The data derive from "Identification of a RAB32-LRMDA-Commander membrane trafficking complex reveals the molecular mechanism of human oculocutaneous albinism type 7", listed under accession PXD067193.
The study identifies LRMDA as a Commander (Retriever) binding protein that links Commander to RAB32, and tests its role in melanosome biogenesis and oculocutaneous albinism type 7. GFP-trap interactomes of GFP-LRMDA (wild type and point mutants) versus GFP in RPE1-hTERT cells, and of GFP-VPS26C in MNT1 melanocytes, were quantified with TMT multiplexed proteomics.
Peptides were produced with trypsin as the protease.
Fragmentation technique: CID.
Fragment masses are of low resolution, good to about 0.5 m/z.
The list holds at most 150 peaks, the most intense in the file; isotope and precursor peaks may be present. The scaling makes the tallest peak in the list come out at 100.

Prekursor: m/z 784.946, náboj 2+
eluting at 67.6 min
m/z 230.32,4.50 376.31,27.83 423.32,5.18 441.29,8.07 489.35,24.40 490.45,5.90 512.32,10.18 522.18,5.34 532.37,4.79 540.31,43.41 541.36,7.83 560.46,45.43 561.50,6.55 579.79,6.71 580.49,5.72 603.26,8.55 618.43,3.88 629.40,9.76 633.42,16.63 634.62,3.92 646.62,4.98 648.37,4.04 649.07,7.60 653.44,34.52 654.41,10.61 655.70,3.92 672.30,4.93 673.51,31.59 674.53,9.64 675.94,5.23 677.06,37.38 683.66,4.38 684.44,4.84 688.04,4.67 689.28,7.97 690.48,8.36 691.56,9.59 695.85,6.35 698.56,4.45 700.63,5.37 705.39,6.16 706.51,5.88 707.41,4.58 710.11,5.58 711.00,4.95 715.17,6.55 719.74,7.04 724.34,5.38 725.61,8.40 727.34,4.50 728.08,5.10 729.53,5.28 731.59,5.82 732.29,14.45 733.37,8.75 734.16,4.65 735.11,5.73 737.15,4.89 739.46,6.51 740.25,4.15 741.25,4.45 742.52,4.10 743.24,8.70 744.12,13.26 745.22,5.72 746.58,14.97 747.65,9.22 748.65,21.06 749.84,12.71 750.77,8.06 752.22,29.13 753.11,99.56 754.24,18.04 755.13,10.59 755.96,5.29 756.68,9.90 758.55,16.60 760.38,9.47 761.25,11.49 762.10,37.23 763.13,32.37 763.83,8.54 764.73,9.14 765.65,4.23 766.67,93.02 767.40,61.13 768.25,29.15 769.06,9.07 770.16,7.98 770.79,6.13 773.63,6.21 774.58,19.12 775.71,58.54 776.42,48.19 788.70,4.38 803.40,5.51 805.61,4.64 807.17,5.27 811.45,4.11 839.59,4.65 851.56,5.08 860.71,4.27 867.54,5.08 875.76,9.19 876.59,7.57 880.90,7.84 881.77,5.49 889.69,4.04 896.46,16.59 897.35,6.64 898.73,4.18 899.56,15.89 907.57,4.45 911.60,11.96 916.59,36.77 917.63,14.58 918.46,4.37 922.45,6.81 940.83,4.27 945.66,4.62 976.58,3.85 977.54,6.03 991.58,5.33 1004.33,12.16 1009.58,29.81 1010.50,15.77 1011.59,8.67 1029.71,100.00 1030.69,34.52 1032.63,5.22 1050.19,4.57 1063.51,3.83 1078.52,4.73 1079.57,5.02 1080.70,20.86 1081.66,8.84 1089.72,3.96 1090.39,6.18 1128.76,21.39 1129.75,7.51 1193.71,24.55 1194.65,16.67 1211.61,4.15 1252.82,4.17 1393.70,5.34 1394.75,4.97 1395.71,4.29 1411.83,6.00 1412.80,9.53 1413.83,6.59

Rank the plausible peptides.
SESHVIQDIALK[+229.1629] - confident

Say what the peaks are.
mz,ion
376.31,y1
489.35,y2
560.46,y3
673.51,y4
788.70,y5
916.59,y6
1029.71,y7
1128.76,y8
633.42,y9++
677.06,y10++
441.29,b4
540.31,b5
653.44,b6
896.46,b8
1009.58,b9
1080.70,b10
1193.71,b11
899.56,y6-NH3
423.32,b4-H2O
991.58,b9-H2O
1063.51,b10-NH3
512.32,a5
775.71,p-H2O++
490.45,y2 isotope
541.36,b5 isotope
561.50,y3 isotope
654.41,b6 isotope
674.53,y4 isotope
897.35,b8 isotope
917.63,y6 isotope
1010.50,b9 isotope
1030.69,y7 isotope
1081.66,b10 isotope
1129.75,y8 isotope
1194.65,b11 isotope

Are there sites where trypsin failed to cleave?
None.

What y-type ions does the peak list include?
y1, y2, y3, y4, y5, y6, y7, y8, y9 and y10.

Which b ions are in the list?
b4, b5, b6, b8, b9, b10 and b11.